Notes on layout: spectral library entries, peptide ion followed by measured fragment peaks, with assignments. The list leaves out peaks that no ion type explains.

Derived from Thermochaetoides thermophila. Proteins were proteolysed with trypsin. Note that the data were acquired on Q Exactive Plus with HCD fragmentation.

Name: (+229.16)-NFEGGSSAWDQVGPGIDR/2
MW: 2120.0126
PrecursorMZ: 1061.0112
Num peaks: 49
159.091 4 imm. W
175.118 48 y1
230.169 35 tag ion
273.119 6 y2-NH3
290.146 5 y2
316.218 10 a1
344.212 43 b1
463.285 16 a2
491.280 22 b2
540.277 10 y5-NH3
557.303 20 y5
592.328 11 a3
597.299 21 y6-NH3
614.324 31 y6
620.322 39 b3
677.343 13 b4
713.393 12 y7
734.366 11 b5
793.401 6 a6
821.397 15 b6
823.440 9 y8-H2O
824.426 16 y8-NH3
841.451 100 y8
880.435 5 a7
890.418 5 b7-H2O
908.430 15 b7
951.471 4 a8
956.476 16 y9
961.454 6 b8-H2O
979.467 27 b8
1052.006 33 precursor-H2O^2+
1052.503 77 precursor-NH3^2+
1137.550 5 a9
1142.557 14 y10
1165.542 13 b9
1213.593 9 y11
1263.549 4 b10-NH3
1280.571 64 b10
1300.630 9 y12
1380.630 3 a11
1387.653 6 y13
1408.631 22 b11
1444.677 8 y14
1479.700 3 a12
1501.698 27 y15
1507.695 15 b12
1564.718 8 b13
1630.742 12 y16
1777.809 11 y17
Assignment confidence: almost certain

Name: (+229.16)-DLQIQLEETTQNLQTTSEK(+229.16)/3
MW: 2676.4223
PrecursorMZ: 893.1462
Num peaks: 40
101.070 9 imm. Q
230.113 12 internal TQ
230.169 39 tag ion
242.149 17 internal LQ
243.108 7 internal QN
243.133 11 internal LE
259.091 9 internal EE
344.156 5 internal TQN
345.195 7 b1
376.274 57 y1
452.750 5 y6-H2O^2+
457.241 5 internal TQNL
458.280 9 b2
505.317 27 y2
586.338 62 b3
592.349 55 y3
671.429 8 a4
675.389 6 y4-H2O
693.396 63 y4
699.422 65 b4
776.434 6 y5-H2O
794.444 94 y5
799.486 8 a5
827.482 100 b5
887.468 7 precursor-NH3^3+
904.493 20 y6-H2O
905.480 21 y6-NH3
922.503 73 y6
940.564 58 b6
1035.587 35 y7
1069.606 50 b7
1132.596 8 y8-NH3
1149.626 33 y8
1198.649 52 b8
1260.672 7 y9-NH3
1277.687 12 y9
1299.693 20 b9
1361.696 8 y10-NH3
1382.742 9 b10-H2O
1400.736 10 b10
Assignment confidence: almost certain

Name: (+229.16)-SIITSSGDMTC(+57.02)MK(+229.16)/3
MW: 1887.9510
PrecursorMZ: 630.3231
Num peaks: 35
104.053 8 imm. M
133.043 8 imm. C(cam)
230.169 14 tag ion
233.095 4 internal MT
260.087 9 internal SGD
262.084 6 internal TC(+57.02)
317.201 8 b1
334.176 11 y3^2+
347.118 8 internal SSGD
376.274 70 y1
384.701 4 y4^2+
402.290 5 a2
430.285 25 b2
507.315 76 y2
515.373 3 a3
543.369 44 b3
626.405 7 b4-H2O
644.417 34 b4
667.345 83 y3
713.437 12 b5-H2O
731.448 21 b5
768.393 53 y4
800.472 4 b6-H2O
818.480 10 b6
857.489 3 b7-H2O
875.502 10 b7
881.419 4 y5-H2O
899.432 7 y5
972.513 4 b8-H2O
990.528 100 b8
1071.476 4 y7
1093.576 4 a9
1121.567 11 b9
1204.603 6 b10-H2O
1222.616 5 b10
Assignment confidence: almost certain

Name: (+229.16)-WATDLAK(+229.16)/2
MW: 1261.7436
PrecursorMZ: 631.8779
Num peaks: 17
230.170 100 tag ion
376.275 42 y1
388.254 11 a1
416.248 29 b1
447.312 23 y2
459.290 4 a2
487.283 20 b2
560.396 52 y3
588.331 11 b3
622.872 10 precursor-H2O^2+
657.416 5 y4-H2O
675.422 14 y4
703.360 57 b4
776.470 27 y5
816.443 15 b5
847.507 46 y6
887.478 15 b6
Assignment confidence: almost certain

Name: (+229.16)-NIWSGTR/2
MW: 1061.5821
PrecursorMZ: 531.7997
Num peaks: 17
158.092 27 y1-NH3
175.119 64 y1
230.170 100 tag ion
316.160 16 y3-NH3
344.212 36 b1
420.220 13 y4
429.302 19 a2
457.295 45 b2
522.792 23 precursor-H2O^2+
523.288 30 precursor-NH3^2+
606.298 24 y5
643.375 39 b3
719.383 25 y6
730.402 38 b4
787.429 37 b5
860.482 13 a6
888.476 18 b6
Assignment confidence: almost certain

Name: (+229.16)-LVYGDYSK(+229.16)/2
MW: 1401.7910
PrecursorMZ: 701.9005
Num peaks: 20
230.169 100 tag ion
315.258 28 a1
343.253 79 b1
376.275 26 y1
414.327 14 a2
442.321 71 b2
463.306 21 y2
577.388 5 a3
605.389 25 b3
626.370 72 y3
662.407 8 b4
692.895 12 precursor-H2O^2+
741.397 11 y4
777.433 70 b5
798.418 47 y5
912.501 4 a6
940.496 14 b6
961.481 87 y6
1027.527 9 b7
1060.549 71 y7
Assignment confidence: almost certain